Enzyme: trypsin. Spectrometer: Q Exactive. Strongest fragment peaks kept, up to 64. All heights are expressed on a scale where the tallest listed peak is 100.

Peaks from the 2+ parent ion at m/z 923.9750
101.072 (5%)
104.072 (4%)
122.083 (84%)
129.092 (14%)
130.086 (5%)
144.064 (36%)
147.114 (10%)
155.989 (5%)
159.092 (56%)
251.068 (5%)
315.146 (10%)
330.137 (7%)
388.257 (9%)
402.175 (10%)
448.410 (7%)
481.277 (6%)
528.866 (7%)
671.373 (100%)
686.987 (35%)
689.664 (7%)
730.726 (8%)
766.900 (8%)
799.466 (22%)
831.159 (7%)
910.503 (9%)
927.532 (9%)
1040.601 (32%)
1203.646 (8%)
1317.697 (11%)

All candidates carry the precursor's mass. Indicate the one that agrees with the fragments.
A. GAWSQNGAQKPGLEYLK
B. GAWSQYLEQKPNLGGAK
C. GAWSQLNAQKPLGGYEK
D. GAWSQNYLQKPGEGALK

Pick D, GAWSQNYLQKPGEGALK. Matched b and y ion counts: 5 for A, 5 for B, 5 for C and 10 for D.

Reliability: 0.99
Fragment annotation:
  101.072 a2
  130.086 y1-NH3
  147.114 y1
  159.092 imm W
  315.146 b3
  388.257 y4
  402.175 b4
  671.373 y7
  766.900 y14++
  799.466 y8
  910.503 y9-NH3
  927.532 y9
  1040.601 y10
  1317.697 y12